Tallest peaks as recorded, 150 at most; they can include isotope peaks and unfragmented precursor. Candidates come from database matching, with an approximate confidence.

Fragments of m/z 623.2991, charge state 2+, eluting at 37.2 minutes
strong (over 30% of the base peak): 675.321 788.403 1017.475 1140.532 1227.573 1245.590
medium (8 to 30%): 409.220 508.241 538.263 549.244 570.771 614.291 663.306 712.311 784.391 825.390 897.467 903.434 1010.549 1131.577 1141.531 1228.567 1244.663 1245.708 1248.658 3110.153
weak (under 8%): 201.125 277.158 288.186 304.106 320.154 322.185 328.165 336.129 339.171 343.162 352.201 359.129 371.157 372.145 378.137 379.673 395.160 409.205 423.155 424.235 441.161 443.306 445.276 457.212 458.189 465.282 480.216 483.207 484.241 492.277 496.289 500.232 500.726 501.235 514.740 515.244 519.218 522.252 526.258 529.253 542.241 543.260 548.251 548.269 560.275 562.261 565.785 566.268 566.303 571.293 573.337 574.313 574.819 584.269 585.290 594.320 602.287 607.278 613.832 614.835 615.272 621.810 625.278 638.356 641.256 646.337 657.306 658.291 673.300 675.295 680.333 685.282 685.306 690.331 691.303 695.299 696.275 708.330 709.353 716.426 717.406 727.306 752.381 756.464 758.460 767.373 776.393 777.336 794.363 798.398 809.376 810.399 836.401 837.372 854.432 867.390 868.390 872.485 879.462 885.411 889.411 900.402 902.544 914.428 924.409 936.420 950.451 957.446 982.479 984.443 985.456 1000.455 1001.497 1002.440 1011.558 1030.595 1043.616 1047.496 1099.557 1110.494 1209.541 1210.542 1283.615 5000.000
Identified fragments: 322.185 (y2+ +FR), 409.220 (y3+ +S), 538.263 (y4+ +E), 675.321 (y5+ +H), 788.403 (y6+ +L), 903.434 (y7+ +D), 1017.475 (y8+ +N), 565.785 (y9++ +L), 343.162 (b3+ +DLN), 458.189 (b4+ +D), 708.330 (b6+ +LH), 837.372 (b7+ +E), 924.409 (b8+ +S), 657.306 (y5-H2O+), 658.291 (y5-NH3+), 1000.455 (y8-NH3+), 500.232 (y8-H2O++), 500.726 (y8-NH3++), 441.161 (b4-NH3+), 691.303 (b6-NH3+), 201.125 (a2+), 680.333 (a6+), 809.376 (a7+), 614.291 (p-H2O++), 1245.590 (p+)
Proposed sequence: DLNDLHESFR
How sure: very high
Other candidates: -
Molecular formula: C53H80N16O19
Calculated monoisotopic mass: 1244.5786 Da
Precursor error: +4.1 ppm
Observed mass: 1244.584 Da
Order not fixed by the main ion series: F9-R10

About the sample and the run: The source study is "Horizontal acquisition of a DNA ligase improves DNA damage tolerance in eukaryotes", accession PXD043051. Taxonomy: Adineta vaga. Proteolysis: trypsin. Instrument: timsTOF Pro.